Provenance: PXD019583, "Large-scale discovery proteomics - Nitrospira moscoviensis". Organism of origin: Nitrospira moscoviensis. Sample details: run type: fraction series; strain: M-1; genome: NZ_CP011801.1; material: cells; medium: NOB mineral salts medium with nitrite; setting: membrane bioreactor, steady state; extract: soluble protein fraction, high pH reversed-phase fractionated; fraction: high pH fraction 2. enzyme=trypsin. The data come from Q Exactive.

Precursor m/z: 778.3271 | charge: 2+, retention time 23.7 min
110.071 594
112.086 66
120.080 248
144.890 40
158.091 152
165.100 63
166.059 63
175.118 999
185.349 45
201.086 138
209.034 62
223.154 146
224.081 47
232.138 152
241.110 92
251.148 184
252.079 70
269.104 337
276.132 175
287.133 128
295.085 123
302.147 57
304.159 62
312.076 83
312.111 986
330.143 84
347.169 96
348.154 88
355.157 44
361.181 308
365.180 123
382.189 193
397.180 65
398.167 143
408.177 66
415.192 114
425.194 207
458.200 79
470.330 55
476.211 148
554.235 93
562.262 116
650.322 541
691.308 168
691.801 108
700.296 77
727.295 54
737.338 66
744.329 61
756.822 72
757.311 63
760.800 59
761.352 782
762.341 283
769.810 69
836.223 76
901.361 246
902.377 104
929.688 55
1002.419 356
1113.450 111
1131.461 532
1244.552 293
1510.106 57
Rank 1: (carb)-MHLETGGSSHDEGR
Posterior probability: 85%
Alternatives: something unlisted, probability 15%
Elemental formula: C60H94N22O25S | Monoisotopic mass: 1554.6481 Da | Mass error: -5.4 ppm | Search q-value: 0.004
Explained peaks:
110.071 imm. H
112.086 imm. R-NH3
158.091 y1-NH3
175.118 y1
223.154 int HL-CO
232.138 y2
251.148 int HL
312.111 b2
361.181 y3
425.194 b3
458.200 y4-H2O
476.211 y4
554.235 b4
691.308 y13(2+)
700.296 y6
769.810 parent-NH3(2+)
901.361 y9
1002.419 y10
1113.450 y11-H2O
1131.461 y11
1244.552 y12